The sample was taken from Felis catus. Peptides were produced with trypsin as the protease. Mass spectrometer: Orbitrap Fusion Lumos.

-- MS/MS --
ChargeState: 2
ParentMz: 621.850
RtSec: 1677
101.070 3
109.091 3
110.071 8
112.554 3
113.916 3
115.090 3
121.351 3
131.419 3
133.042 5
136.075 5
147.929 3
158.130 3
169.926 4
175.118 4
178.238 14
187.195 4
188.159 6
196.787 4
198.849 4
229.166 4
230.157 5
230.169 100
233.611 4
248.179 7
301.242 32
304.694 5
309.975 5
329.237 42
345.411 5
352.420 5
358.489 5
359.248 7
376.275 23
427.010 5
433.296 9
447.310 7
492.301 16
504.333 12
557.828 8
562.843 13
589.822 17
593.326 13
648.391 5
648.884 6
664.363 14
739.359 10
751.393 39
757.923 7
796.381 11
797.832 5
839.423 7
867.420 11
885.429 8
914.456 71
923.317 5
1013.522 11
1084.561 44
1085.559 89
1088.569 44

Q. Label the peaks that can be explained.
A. 133.042 [imm C(cam)] | 136.075 [imm Y] | 230.169 [intact tag] | 301.242 [a1] | 329.237 [b1] | 359.248 [y1-NH3] | 376.275 [y1] | 447.310 [y2] | 492.301 [b2] | 504.333 [y3] | 664.363 [y4] | 739.359 [b4] | 751.393 [y5] | 796.381 [b5] | 839.423 [a6] | 867.420 [b6] | 914.456 [y6]

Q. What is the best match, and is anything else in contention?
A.
- [TMT6plex]-VYSC[Carbamidomethyl]GAK[TMT6plex]	99%

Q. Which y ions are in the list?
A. y1, y2, y3, y4, y5 and y6.